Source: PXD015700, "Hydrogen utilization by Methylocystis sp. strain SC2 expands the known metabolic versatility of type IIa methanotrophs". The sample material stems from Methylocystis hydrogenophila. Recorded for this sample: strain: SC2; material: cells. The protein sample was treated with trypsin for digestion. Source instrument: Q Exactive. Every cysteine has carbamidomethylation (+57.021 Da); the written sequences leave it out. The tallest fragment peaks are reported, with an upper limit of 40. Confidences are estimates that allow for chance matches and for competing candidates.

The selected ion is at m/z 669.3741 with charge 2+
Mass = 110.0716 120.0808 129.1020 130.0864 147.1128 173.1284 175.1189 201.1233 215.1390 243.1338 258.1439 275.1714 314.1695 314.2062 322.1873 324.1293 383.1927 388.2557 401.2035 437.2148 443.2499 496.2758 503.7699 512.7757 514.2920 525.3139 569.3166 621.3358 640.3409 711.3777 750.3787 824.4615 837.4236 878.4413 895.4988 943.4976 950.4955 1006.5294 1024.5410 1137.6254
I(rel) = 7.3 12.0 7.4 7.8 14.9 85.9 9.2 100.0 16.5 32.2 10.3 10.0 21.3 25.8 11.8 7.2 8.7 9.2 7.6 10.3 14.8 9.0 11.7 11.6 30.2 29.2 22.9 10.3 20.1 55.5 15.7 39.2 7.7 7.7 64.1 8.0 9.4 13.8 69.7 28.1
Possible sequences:
1) SLIEAIADHIQK [99%]
Modifications: none
Elemental formula: C59H100N16O19
Calculated mass: 1336.7351 Da
Bond coverage: 10 of 11
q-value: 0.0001
Measured neutral mass: 1336.734 Da
Annotated peaks: 201.12 (b2+) | 173.13 (a2+) | 1024.54 (y9+) | 895.50 (y8+) | 711.38 (y6+) | 824.46 (y7+) | 243.13 (int. IE) | 514.29 (b5+) | 525.31 (y4+) | 1137.63 (y10+) | 314.21 (b3+) | 569.32 (y10++) | 314.17 (int. IEA) | 640.34 (y5+) | 215.14 (int. IE-CO) | 147.11 (y1+) | 443.25 (b4+) | 1006.53 (y9-H2O+) | 503.77 (y9-H2O++) | 512.78 (y9++) | 437.21 (int. IADH) | 258.14 (y2-NH3+) | 275.17 (y2+) | 950.50 (b9+) | 388.26 (y3+) | 496.28 (b5-H2O+) | 130.09 (y1-NH3+) | 129.10 (y1-H2O+) | 110.07 (H immonium) | 324.13 (int. ADH)